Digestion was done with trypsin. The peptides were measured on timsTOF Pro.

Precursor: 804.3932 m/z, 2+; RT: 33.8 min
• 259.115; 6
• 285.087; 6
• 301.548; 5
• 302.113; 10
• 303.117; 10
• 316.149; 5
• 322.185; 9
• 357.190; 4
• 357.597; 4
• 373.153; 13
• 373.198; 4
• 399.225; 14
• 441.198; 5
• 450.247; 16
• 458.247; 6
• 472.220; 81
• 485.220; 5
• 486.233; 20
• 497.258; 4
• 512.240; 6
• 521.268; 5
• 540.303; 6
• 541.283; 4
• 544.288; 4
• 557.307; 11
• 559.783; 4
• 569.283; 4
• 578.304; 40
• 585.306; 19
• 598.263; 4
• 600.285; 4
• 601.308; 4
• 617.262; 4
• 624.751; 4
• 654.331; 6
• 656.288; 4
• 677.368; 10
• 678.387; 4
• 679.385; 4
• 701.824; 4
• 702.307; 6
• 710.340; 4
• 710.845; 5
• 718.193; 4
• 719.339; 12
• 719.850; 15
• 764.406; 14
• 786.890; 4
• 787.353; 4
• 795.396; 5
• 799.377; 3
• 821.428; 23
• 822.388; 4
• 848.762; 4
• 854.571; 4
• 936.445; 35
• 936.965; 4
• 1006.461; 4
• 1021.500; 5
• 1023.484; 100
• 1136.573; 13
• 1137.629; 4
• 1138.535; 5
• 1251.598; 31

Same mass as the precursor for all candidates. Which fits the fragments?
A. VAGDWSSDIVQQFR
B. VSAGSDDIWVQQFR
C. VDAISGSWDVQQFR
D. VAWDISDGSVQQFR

Candidate D: VAWDISDGSVQQFR.

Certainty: very high
Fragment annotation: 322.185 -> y2+; 450.247 -> y3+; 578.304 -> y4+; 677.368 -> y5+; 764.406 -> y6+; 821.428 -> y7+; 936.445 -> y8+; 1023.484 -> y9+; 512.240 -> y9++; 1136.573 -> y10+; 1251.598 -> y11+; 719.339 -> y12++; 357.190 -> b3+; 472.220 -> b4+; 585.306 -> b5+; 787.353 -> b7+; 1006.461 -> y9-NH3+; 559.783 -> y10-H2O++; 710.340 -> y12-H2O++; 654.331 -> b6-H2O+; 557.307 -> a5+; 795.396 -> precursor-H2O++; 302.113 -> internal WD; 316.149 -> internal DIS; 373.153 -> internal AWD; 486.233 -> internal AWDI; 710.845 -> y12-H2O++ 13C